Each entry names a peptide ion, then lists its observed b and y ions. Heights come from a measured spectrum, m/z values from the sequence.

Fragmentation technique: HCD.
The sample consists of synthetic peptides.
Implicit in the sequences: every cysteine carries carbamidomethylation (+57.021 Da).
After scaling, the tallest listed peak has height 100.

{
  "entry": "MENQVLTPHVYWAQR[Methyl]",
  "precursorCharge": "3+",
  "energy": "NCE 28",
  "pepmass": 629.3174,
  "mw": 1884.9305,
  "Mz": [189.135, 261.090, 375.133, 388.230, 487.254, 503.192, 525.755, 535.780, 574.310, 586.304, 602.260, 642.846, 692.380, 715.344, 737.373, 756.410, 813.431, 836.441, 877.952, 973.500, 1070.553, 1171.601, 1284.685],
  "abundance": [5.0, 48.0, 15.0, 9.0, 50.0, 17.0, 3.0, 100.0, 19.0, 43.0, 11.0, 50.0, 58.0, 3.0, 57.0, 14.0, 47.0, 31.0, 24.0, 10.0, 70.0, 20.0, 14.0],
  "assignment": ["y1", "b2", "b3", "y3", "y7++", "b4", "b9++", "y8++", "y4", "y9++", "b5", "y10++", "y11++", "b6", "y5", "y12++", "y13++", "y6", "y14++", "y7", "y8", "y9", "y10"]
}

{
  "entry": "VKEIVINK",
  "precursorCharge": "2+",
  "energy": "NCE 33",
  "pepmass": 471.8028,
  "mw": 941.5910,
  "Mz": [147.113, 228.171, 261.156, 357.213, 358.221, 374.240, 422.269, 470.297, 473.308, 569.366, 586.392, 682.450, 715.435, 843.530],
  "abundance": [21.0, 25.0, 73.0, 28.0, 4.0, 55.0, 53.0, 14.0, 36.0, 10.0, 36.0, 6.0, 100.0, 21.0],
  "assignment": ["y1", "b2", "y2", "b3", "y6++", "y3", "y7++", "b4", "y4", "b5", "y5", "b6", "y6", "y7"]
}

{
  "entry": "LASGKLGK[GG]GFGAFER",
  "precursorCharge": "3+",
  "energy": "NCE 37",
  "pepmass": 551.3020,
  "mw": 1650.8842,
  "Mz": [175.119, 185.128, 226.119, 304.162, 451.230, 457.277, 513.262, 522.267, 570.361, 579.289, 598.315, 662.362, 690.873, 726.357, 734.389, 739.394, 769.907, 783.378, 1025.516, 1082.538, 1195.622, 1323.717],
  "abundance": [25.0, 28.0, 2.0, 7.0, 12.0, 14.0, 4.0, 11.0, 1.0, 48.0, 3.0, 16.0, 9.0, 23.0, 30.0, 3.0, 17.0, 97.0, 25.0, 100.0, 60.0, 1.0],
  "assignment": ["y1", "b2", "y3++", "y2", "y3", "b5", "y8++", "y4", "b6", "y5", "y10++", "y11++", "y12++", "y6", "y13++", "b14++", "y14++", "y7", "y8", "y9", "y10", "y11"]
}

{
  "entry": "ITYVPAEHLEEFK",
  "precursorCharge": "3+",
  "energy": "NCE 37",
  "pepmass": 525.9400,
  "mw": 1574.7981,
  "Mz": [147.113, 215.139, 294.181, 378.202, 401.708, 423.224, 466.230, 501.748, 550.275, 552.266, 599.809, 665.350, 802.409, 931.452, 1002.489, 1099.542, 1198.610],
  "abundance": [18.0, 23.0, 35.0, 2.0, 7.0, 7.0, 4.0, 13.0, 100.0, 17.0, 6.0, 21.0, 24.0, 16.0, 17.0, 56.0, 3.0],
  "assignment": ["y1", "b2", "y2", "b3", "y6++", "y3", "y7++", "y8++", "y9++", "y4", "y10++", "y5", "y6", "y7", "y8", "y9", "y10"]
}

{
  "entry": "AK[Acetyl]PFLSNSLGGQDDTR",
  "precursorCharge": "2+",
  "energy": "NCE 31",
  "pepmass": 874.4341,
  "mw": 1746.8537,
  "Mz": [175.119, 242.150, 276.167, 339.203, 391.194, 486.271, 506.221, 599.355, 631.802, 634.279, 691.301, 748.322, 753.863, 838.916, 861.406, 948.438, 1062.481, 1149.513, 1262.597, 1409.666, 1506.718],
  "abundance": [7.0, 48.0, 27.0, 2.0, 12.0, 4.0, 6.0, 5.0, 1.0, 4.0, 13.0, 52.0, 54.0, 4.0, 24.0, 25.0, 27.0, 76.0, 42.0, 13.0, 100.0],
  "assignment": ["y1", "b2", "y2", "b3", "y3", "b4", "y4", "b5", "y12++", "y5", "y6", "y7", "y14++", "y15++", "y8", "y9", "y10", "y11", "y12", "y13", "y14"]
}

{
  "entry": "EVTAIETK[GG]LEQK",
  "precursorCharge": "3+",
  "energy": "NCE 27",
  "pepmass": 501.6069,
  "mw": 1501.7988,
  "Mz": [147.113, 229.118, 259.153, 275.171, 330.166, 380.222, 401.203, 404.214, 430.745, 495.267, 514.287, 517.298, 550.303, 551.809, 587.327, 637.851, 643.330, 687.385, 759.436, 860.484, 989.526, 1102.610, 1173.647],
  "abundance": [24.0, 16.0, 3.0, 25.0, 2.0, 15.0, 6.0, 26.0, 38.0, 41.0, 4.0, 63.0, 2.0, 100.0, 48.0, 64.0, 2.0, 2.0, 21.0, 48.0, 47.0, 10.0, 1.0],
  "assignment": ["y1", "b2", "y4++", "y2", "b3", "y5++", "b4", "y3", "y6++", "y7++", "b5", "y4", "b9++", "y8++", "y9++", "y10++", "b6", "y11++", "y5", "y6", "y7", "y8", "y9"]
}

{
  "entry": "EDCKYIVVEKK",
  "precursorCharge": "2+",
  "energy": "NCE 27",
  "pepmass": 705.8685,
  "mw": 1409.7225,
  "Mz": [147.113, 245.077, 275.208, 404.250, 405.107, 503.319, 533.202, 583.834, 602.387, 641.347, 696.266, 715.471, 809.350, 878.535, 908.418, 1006.630, 1007.487, 1136.529, 1264.624],
  "abundance": [21.1, 5.3, 42.1, 18.4, 11.8, 23.7, 6.6, 100.0, 19.7, 22.4, 14.5, 17.1, 9.2, 54.0, 13.2, 14.5, 10.5, 21.1, 6.6],
  "assignment": ["y1", "b2", "y2", "y3", "b3", "y4", "b4", "y9++", "y5", "y10++", "b5", "y6", "b6", "y7", "b7", "y8", "b8", "b9", "b10"]
}

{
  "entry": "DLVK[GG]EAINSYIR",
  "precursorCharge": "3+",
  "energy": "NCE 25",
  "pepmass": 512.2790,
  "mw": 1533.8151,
  "Mz": [175.119, 229.118, 269.653, 288.203, 326.674, 328.187, 383.216, 385.706, 442.248, 538.298, 570.325, 604.325, 652.341, 653.859, 699.367, 765.425, 770.404, 836.462, 883.488, 965.505],
  "abundance": [7.0, 41.0, 1.0, 5.0, 5.0, 9.0, 3.0, 2.0, 1.0, 25.0, 2.0, 60.0, 60.0, 100.0, 2.0, 10.0, 19.0, 11.0, 5.0, 14.0],
  "assignment": ["y1", "b2", "y4++", "y2", "y5++", "b3", "y6++", "b6++", "b7++", "y4", "b4", "y9++", "y5", "y10++", "b5", "y6", "b6", "y7", "b7", "y8"]
}

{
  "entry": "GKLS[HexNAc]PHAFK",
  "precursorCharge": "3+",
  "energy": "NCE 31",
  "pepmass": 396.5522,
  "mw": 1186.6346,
  "Mz": [147.113, 186.124, 251.642, 294.181, 299.208, 300.169, 343.690, 365.218, 502.277, 599.330, 686.372],
  "abundance": [25.0, 100.0, 2.0, 22.0, 31.0, 10.0, 4.0, 32.0, 40.0, 93.0, 79.0],
  "assignment": ["y1", "b2", "y4++", "y2", "b3", "y5++", "b5++", "y3", "y4", "y5", "b5"]
}

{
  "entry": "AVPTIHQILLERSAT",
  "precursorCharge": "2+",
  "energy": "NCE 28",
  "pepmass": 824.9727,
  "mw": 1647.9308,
  "Mz": [171.113, 268.166, 369.213, 434.236, 482.297, 563.278, 584.328, 619.356, 640.870, 676.362, 691.394, 729.925, 739.920, 747.415, 765.444, 789.446, 860.499, 902.531, 1030.589, 1167.648, 1280.732, 1478.833],
  "abundance": [23.0, 1.0, 2.0, 4.0, 1.0, 4.0, 9.0, 3.0, 3.0, 5.0, 1.0, 1.0, 100.0, 3.0, 3.0, 10.0, 2.0, 7.0, 9.0, 15.0, 2.0, 5.0],
  "assignment": ["b2", "b3", "b4", "y4", "b5", "y5", "y10++", "b6", "y11++", "y6", "y12++", "b13++", "y13++", "b7", "b14++", "y7", "b8", "y8", "y9", "y10", "y11", "y13"]
}

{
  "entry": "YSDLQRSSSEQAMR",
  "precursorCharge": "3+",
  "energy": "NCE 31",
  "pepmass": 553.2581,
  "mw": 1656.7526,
  "Mz": [175.119, 251.103, 366.130, 377.197, 382.190, 505.255, 526.251, 577.260, 590.280, 646.822, 704.336, 721.330, 747.852, 808.362, 895.394],
  "abundance": [6.0, 10.0, 4.0, 4.0, 1.0, 8.0, 5.0, 3.0, 13.0, 24.0, 71.0, 4.0, 100.0, 2.0, 2.0],
  "assignment": ["y1", "b2", "b3", "y3", "b6++", "y4", "y9++", "b10++", "y10++", "y11++", "y12++", "y6", "y13++", "y7", "y8"]
}

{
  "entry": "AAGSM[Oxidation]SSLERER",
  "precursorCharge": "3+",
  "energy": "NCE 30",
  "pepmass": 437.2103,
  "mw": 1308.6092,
  "Mz": [143.081, 175.119, 200.103, 304.162, 395.214, 438.730, 460.263, 512.248, 555.764, 584.275, 619.793],
  "abundance": [26.5, 10.3, 2.9, 1.5, 5.9, 20.6, 2.9, 14.7, 14.7, 100.0, 25.0],
  "assignment": ["b2", "y1", "b3", "y2", "y6++", "y7++", "y3", "y8++", "y9++", "y10++", "y11++"]
}